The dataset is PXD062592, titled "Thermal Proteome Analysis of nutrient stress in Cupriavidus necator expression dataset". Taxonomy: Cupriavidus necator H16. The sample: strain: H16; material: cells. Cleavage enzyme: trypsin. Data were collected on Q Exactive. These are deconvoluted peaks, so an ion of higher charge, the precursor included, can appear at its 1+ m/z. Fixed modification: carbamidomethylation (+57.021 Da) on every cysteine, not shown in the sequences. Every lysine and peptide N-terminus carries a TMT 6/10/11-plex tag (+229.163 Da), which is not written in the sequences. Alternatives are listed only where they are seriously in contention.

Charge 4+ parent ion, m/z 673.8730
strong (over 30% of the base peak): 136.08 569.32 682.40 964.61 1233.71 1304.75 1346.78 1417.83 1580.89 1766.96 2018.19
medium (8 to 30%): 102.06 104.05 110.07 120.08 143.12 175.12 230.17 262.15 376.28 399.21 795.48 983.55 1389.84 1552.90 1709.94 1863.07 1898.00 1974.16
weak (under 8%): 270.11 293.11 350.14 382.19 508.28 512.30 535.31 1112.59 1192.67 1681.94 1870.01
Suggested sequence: MFVKPGDALYEGMIIGIHSR
Match confidence: almost certain
Mods: only the fixed ones; Chemical formula: C117[13C]8H200N28[15N]2O31S2; Precursor mass error: -0.6 ppm; Bonds covered: 15 of 19; Protein match: Large ribosomal subunit assembly factor BipA (typA, Q0K9D1); Residues: 511-530; Residues whose order the peaks leave open: M1-F2, V3-K4, P5-D7
Fragment matches:
* 102.06 = Imm-E
* 104.05 = Imm-M
* 110.07 = Imm-H
* 120.08 = Imm-F
* 136.08 = Imm-Y
* 175.12 = y1
* 230.17 = whole tag
* 262.15 = y2
* 270.11 = int PGD
* 293.11 = int YE
* 350.14 = int YEG
* 382.19 = y3-NH3
* 399.21 = y3
* 508.28 = b2
* 512.30 = y4
* 569.32 = y5
* 682.40 = y6
* 795.48 = y7
* 964.61 = b4
* 983.55 = y9
* 1112.59 = y10
* 1233.71 = b7
* 1304.75 = b8
* 1389.84 = a9
* 1417.83 = b9
* 1552.90 = a10
* 1580.89 = b10
* 1681.94 = a11
* 1709.94 = b11
* 1766.96 = b12
* 1870.01 = a13
* 1898.00 = b13